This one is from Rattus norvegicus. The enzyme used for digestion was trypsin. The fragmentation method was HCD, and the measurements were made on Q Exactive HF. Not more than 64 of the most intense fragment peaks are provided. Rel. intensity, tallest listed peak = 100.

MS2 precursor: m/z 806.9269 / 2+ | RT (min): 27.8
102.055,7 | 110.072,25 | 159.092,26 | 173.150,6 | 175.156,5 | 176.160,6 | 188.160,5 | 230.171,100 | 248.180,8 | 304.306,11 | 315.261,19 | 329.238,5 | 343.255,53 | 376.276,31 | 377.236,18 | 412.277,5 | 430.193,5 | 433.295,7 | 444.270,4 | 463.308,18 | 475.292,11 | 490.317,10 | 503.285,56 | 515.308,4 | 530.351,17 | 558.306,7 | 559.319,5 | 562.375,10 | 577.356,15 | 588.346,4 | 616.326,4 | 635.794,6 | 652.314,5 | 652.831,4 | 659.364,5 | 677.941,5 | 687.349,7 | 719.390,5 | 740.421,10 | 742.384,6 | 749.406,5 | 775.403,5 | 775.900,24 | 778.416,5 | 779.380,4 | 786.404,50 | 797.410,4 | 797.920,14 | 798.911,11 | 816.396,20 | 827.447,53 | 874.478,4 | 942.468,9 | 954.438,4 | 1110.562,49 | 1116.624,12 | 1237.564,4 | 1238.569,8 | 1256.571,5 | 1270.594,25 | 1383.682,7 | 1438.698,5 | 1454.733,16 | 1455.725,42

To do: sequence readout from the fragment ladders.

With a charge of 2+, the precursor at m/z 806.9269 amounts to 1611.839 Da as a neutral molecule.

y series, read from the C-terminus, beginning at water plus a proton (19.018):
y1 376.276: +357.258 = K(+229.16)
y2 490.317: +114.041 = N
y3 577.356: +87.039 = S
y4 740.421: +163.065 = Y
y5 827.447: +87.026 = S
y6 942.468: +115.021 = maybe D
y8 1110.562: +168.094 = a gap consistent with A + P
y9 1270.594: +160.032 = C(+57.02)
From the end of the y ladder to the whole peptide (MH+): 342.25 = L/I with the terminal +229.16

The b series is read from the N-terminus and starts from a proton (1.007):
b1 343.255: +342.248 = L/I with the terminal +229.16
b2 503.285: +160.030 = C(+57.02)
b 786.404: +283.119 = a gap consistent with P + W
b 1237.564: +451.160 = an unresolved gap
How far from the last b ion to MH+ minus water? 357.27 = K(+229.16)

From these steps alone: [TMT6plex]-LC[Carbamidomethyl][168.094][115.021]SYSNK[TMT6plex]. Any L could be I.

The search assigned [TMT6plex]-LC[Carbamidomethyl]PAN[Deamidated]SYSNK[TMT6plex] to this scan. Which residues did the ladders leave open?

The gap of 168.094 is PA, calculated 168.090.
The gap of 115.021 is N[Deamidated], calculated 115.027.
Total: 1611.833 Da calculated, 1611.839 Da from the precursor.

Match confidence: secure
Ion assignments:
ion	m/z
y1 +K[TMT6plex]	376.276
y2 +N	490.317
y3 +S	577.356
y4 +Y	740.421
y5 +S	827.447
y6 +N[Deamidated]	942.468
y8 +PA	1110.562
y9 +C[Carbamidomethyl]	1270.594
y9++	635.794
b1 +[TMT6plex]-L	343.255
b2 +C[Carbamidomethyl]	503.285
b5 +PAN[Deamidated]	786.404
b9	1237.564
a1	315.261
a2	475.292
precursor-H2O++	797.920
tag ion	230.171